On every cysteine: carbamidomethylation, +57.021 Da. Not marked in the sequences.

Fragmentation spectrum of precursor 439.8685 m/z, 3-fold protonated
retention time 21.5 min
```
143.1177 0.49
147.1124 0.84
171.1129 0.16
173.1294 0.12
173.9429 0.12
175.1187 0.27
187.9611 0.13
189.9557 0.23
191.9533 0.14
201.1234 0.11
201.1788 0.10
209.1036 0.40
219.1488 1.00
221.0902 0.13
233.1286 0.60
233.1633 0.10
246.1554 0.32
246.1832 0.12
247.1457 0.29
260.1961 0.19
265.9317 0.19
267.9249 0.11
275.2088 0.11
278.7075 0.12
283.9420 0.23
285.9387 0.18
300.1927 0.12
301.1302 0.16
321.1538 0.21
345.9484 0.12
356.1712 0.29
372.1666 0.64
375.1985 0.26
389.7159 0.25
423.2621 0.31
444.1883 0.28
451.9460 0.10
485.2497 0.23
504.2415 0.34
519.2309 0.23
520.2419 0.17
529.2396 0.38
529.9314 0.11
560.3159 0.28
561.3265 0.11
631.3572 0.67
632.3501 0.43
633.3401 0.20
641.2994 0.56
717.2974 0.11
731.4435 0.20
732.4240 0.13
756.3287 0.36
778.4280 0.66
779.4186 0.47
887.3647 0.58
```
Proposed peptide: PYGIMDHEEAR (99%)
Modified residues: none | Precursor error: +1.3 ppm | Share of listed intensity explained: 26% | Backbone bonds with an ion: 8 of 10 | Observed mass: 1316.584 Da | Residues the ladder does not order: P1-Y2, G3-I4
Peak labels: [(175.1187, "y1"), (233.1286, "a2"), (246.1554, "y2"), (321.1538, "y5²⁺"), (375.1985, "y3"), (444.1883, "y7²⁺"), (504.2415, "y4"), (529.2396, "y9²⁺"), (641.2994, "y5"), (756.3287, "y6"), (887.3647, "y7")]

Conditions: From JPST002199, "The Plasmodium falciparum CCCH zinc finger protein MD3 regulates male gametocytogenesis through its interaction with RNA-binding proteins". Recorded for this sample: organism: Plasmodium falciparum. Proteins were proteolysed with trypsin. Fragmented using HCD.